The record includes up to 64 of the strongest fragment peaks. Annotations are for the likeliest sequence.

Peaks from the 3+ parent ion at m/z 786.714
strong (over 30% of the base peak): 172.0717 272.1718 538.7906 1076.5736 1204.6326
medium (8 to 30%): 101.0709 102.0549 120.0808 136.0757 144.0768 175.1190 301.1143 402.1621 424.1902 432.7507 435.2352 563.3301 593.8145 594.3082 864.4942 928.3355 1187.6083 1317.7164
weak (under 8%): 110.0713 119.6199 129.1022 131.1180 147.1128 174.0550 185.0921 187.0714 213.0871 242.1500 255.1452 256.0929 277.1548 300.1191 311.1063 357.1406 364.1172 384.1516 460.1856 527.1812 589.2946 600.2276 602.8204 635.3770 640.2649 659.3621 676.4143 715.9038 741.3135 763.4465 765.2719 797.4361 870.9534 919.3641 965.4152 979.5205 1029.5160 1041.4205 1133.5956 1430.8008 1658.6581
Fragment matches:
y1 175.1190
y3 435.2352
y4 563.3301
y5 676.4143
y6 763.4465
y7 864.4942
y7²⁺ 432.7507
y8 979.5205
y9 1076.5736
y9²⁺ 538.7906
y10 1204.6326
y10²⁺ 602.8204
y11 1317.7164
y11²⁺ 659.3621
y12 1430.8008
y12²⁺ 715.9038
y13²⁺ 797.4361
y14²⁺ 870.9534
y17²⁺ 1029.5160
b2 172.0717
b3 301.1143
b4 402.1621
b7 765.2719
b8 928.3355
b9 1041.4205
y10-NH3 1187.6083
y10-H2O²⁺ 593.8145
y10-NH3²⁺ 594.3082
b4-H2O 384.1516
b6-H2O 600.2276
a2 144.0768
internal-PD-CO 185.0921
internal-GE 187.0714
internal-PD 213.0871
internal-IQ 242.1500
internal-YL 277.1548
internal-M(+15.99)Y 311.1063
internal-SEM(+15.99) 364.1172
internal-M(+15.99)YL 424.1902
internal-SEM(+15.99)Y 527.1812
Imm-Q 101.0709
Imm-E 102.0549
Imm-Y 136.0757
Ranked matches:
- (+57.02)-GGETSEM(+15.99)YLIQPDTSIKPYR	fair
Measured neutral mass: 2357.120 Da

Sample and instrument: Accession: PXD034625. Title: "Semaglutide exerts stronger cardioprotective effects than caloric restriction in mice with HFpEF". The sample originates from Mus musculus. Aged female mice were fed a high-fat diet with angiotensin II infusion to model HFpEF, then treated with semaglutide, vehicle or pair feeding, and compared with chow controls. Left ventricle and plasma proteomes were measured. Proteins from plasma digested with trypsin, peptides fractionated offline (Dionex Ultimate 3000), separated by Easy-nLC 1200 and measured on Orbitrap Exploris 480 or Q Exactive HF; DDA library runs, DIA for samples. The sample: material: blood plasma. The proteins underwent trypsin digestion. Acquired with HCD fragmentation.